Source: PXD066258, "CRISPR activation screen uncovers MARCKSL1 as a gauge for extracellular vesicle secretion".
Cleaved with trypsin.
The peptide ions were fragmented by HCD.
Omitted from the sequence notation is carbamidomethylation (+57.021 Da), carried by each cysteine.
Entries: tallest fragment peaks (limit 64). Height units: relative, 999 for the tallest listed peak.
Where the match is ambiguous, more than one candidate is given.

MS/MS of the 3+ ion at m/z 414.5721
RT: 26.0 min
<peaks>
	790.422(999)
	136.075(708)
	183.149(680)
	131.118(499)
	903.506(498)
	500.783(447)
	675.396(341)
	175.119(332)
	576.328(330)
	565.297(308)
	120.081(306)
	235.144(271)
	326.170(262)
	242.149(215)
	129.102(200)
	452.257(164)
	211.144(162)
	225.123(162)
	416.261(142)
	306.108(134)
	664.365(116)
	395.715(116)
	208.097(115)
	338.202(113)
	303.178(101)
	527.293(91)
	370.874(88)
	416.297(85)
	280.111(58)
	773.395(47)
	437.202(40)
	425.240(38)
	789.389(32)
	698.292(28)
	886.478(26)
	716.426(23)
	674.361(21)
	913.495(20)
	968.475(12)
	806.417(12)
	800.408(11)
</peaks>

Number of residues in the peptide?
Number of residues: 10.

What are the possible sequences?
{"IQPLDVCIKR": 0.99}

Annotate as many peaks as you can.
175.119 (y1), 183.149 (int. PL-CO), 211.144 (int. PL), 225.123 (b2-NH3), 242.149 (b2), 326.170 (int. PLD), 338.202 (y5^2), 395.715 (y6^2), 416.297 (y3), 425.240 (int. PLDV), 452.257 (y7^2), 500.783 (y8^2), 576.328 (y4), 675.396 (y5), 773.395 (y6-NH3), 790.422 (y6), 886.478 (y7-NH3), 903.506 (y7)

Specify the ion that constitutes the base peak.
The annotation at m/z 790.422 is y6, which stands for the last 6 residues (DVCIKR), charge 1+.